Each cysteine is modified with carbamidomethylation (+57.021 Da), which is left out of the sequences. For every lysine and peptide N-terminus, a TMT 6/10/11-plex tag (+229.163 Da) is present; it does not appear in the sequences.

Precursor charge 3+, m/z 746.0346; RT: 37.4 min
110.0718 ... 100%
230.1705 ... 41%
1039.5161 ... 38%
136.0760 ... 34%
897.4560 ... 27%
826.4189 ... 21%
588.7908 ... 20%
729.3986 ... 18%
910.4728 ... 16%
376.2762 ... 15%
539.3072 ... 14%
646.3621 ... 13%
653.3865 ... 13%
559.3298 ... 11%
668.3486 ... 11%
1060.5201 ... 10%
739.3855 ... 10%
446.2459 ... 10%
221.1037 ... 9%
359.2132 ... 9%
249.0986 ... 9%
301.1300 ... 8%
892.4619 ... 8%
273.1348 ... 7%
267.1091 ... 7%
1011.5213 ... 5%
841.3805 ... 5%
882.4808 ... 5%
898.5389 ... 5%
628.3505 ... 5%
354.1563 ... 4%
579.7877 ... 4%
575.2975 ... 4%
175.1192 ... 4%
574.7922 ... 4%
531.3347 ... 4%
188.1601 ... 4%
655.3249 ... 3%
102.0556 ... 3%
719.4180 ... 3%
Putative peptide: ESLSTYEHYASAEM[Dioxidation]K (confidence 0.90)
Elemental formula: C91[13C]8H152N20[15N]2O34S
Mass error: +2.2 ppm
Organism: Mus musculus
Neutral mass: 2235.082 Da
Residues the ladder does not order: T5-Y6
Fragment annotation:
110.0718 ... 100% "imm(H)"
230.1705 ... 41% "tag ion"
1039.5161 ... 38% "b7"
136.0760 ... 34% "imm(Y)"
897.4560 ... 27% "y6"
826.4189 ... 21% "y5"
588.7908 ... 20% "b8^2"
729.3986 ... 18% "b5-H2O"
910.4728 ... 16% "b6"
376.2762 ... 15% "y1"
539.3072 ... 14% "y2"
646.3621 ... 13% "b4"
653.3865 ... 13% "n/a"
559.3298 ... 11% "b3"
668.3486 ... 11% "y3"
1060.5201 ... 10% "y7"
739.3855 ... 10% "y4"
446.2459 ... 10% "b2"
221.1037 ... 9% "n/a"
359.2132 ... 9% "b1"
249.0986 ... 9% "internal EH-H2O"
301.1300 ... 8% "internal HY"
892.4619 ... 8% "b6-H2O"
273.1348 ... 7% "internal HY-CO"
267.1091 ... 7% "internal EH"
1011.5213 ... 5% "a7"
841.3805 ... 5% "n/a"
882.4808 ... 5% "a6"
898.5389 ... 5% "n/a"
628.3505 ... 5% "b4-H2O"
354.1563 ... 4% "n/a"
579.7877 ... 4% "b8-H2O^2"
575.2975 ... 4% "n/a"
175.1192 ... 4% "n/a"
574.7922 ... 4% "n/a"
531.3347 ... 4% "a3"
188.1601 ... 4% "n/a"
655.3249 ... 3% "n/a"
102.0556 ... 3% "imm(E)"
719.4180 ... 3% "n/a"

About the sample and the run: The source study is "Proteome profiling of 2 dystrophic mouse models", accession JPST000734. The sample was taken from Mus musculus. Experimental condition: strain: C57BL/6 background; material: tibialis anterior muscle; health: mixed: healthy and Duchenne muscular dystrophy models; time: 80 weeks of age; multiplexed genotypes: wild type, mdx, mdx52 (3 mice each); fraction: IEF fraction 62. Protease: trypsin. Tandem mass spectra were obtained on Q Exactive by means of HCD fragmentation.